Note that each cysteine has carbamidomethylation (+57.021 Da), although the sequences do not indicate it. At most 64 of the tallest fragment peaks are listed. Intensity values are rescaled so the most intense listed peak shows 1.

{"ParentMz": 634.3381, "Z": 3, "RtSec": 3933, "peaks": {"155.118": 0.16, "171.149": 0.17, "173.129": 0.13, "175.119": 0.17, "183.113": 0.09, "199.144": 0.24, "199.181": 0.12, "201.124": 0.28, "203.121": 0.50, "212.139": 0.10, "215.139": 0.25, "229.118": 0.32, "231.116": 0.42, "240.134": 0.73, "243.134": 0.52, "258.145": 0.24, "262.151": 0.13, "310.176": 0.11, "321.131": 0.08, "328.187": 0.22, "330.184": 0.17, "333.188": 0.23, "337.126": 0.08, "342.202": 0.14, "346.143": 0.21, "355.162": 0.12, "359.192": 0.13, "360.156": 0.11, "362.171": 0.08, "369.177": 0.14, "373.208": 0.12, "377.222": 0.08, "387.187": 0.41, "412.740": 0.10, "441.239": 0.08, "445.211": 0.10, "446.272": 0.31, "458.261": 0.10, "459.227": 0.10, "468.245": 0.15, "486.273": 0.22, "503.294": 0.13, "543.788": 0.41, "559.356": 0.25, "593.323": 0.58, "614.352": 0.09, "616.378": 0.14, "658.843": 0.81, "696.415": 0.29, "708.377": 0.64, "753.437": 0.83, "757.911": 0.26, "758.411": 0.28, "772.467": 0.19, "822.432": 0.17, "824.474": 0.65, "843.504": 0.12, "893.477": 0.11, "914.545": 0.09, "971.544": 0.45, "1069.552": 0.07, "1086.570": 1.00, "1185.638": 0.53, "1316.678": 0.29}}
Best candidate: GSIEVVMVDFAGHILASR (almost certain, 99%)
Mods: none
Elemental formula: C84H137N23O25S
Theoretical neutral mass: 1899.9877 Da
Explained intensity: 88%
Cleavages seen: 15 of 17
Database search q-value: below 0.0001
Organism: Cupriavidus necator
Observed mass: 1899.992 Da
Residues the ladder does not order: G1-I3
Peak assignments: 171.149 [int VV-CO] | 173.129 [int SI-CO] | 175.119 [y1+] | 183.113 [int SI-H2O] | 199.144 [int VV] | 201.124 [int SI] | 203.121 [int VM-CO] | 215.139 [int IE-CO] | 229.118 [int EV] | 231.116 [int VM] | 240.134 [b3-H2O+] | 243.134 [int IE] | 258.145 [b3+] | 262.151 [y2+] | 310.176 [int EVV-H2O] | 328.187 [int EVV] | 330.184 [int VVM] | 333.188 [y3+] | 342.202 [int IEV] | 346.143 [int MVD] | 359.192 [a4+] | 362.171 [int VDF] | 369.177 [b4-H2O+] | 377.222 [y7++] | 387.187 [b4+] | 412.740 [y8++] | 445.211 [int VMVD] | 446.272 [y4+] | 459.227 [int EVVM] | 468.245 [b5-H2O+] | 486.273 [y9++] | 543.788 [y10++] | 559.356 [y5+] | 593.323 [y11++] | 658.843 [y12++] | 696.415 [y6+] | 708.377 [y13++] | 753.437 [y7+] | 757.911 [y14++] | 758.411 [y14++ 13C] | 822.432 [y15++] | 824.474 [y8+] | 971.544 [y9+] | 1069.552 [y10-NH3+] | 1086.570 [y10+] | 1185.638 [y11+] | 1316.678 [y12+]

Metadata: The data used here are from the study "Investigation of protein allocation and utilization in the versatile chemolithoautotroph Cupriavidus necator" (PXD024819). Biological source: Cupriavidus necator H16. Sample conditions: strain: H16 (DSM 428); genome: GCA_000009285.2; material: whole cells; setting: chemostat steady state; medium: minimal medium, ammonium limitation (fructose carbon source); dilution rate: 0.25 per hour. Proteins were proteolysed with trypsin. The instrument was Q Exactive HF, and the fragmentation method was HCD.